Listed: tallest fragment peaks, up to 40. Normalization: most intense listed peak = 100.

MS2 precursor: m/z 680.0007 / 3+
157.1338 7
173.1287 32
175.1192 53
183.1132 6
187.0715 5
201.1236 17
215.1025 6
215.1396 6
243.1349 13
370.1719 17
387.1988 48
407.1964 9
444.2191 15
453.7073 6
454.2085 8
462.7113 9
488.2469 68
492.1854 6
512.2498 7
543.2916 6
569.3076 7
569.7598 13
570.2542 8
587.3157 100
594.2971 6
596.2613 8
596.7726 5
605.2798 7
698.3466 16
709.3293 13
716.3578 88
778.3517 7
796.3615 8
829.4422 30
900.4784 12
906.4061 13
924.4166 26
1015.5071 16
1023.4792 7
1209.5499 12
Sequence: TVQHQDSQVN[Deamidated]ALEVTPDR (prob. 99%)
Modified residues: deamidation on N10
Monoisotopic mass: 2036.9763 Da
Precursor error: +1.9 ppm
Matched intensity: 90%
Backbone bonds with an ion: 13 of 17
Assignments:
- y1+, 175.1192
- y3+, 387.1988
- y4+, 488.2469
- y5+, 587.3157
- y6+, 716.3578
- y7+, 829.4422
- y8+, 900.4784
- y9+, 1015.5071
- b2+, 201.1236
- b5+, 594.2971
- b6+, 709.3293
- b7+, 796.3615
- b8+, 924.4166
- b8++, 462.7113
- b9+, 1023.4792
- b9++, 512.2498
- b10++, 569.7598
- b11+, 1209.5499
- b11++, 605.2798
- y3-NH3+, 370.1719
- y5-H2O+, 569.3076
- y6-H2O+, 698.3466
- b2-H2O+, 183.1132
- b7-H2O+, 778.3517
- b8-H2O+, 906.4061
- b8-H2O++, 453.7073
- a2+, 173.1287
- int(N[Deamidated]A), 187.0715
- int(VN[Deamidated]), 215.1025
- int(LE-CO), 215.1396
- int(LE), 243.1349

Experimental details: This sample is of Homo sapiens origin. The sample was digested using trypsin. Peptide fragmentation: HCD.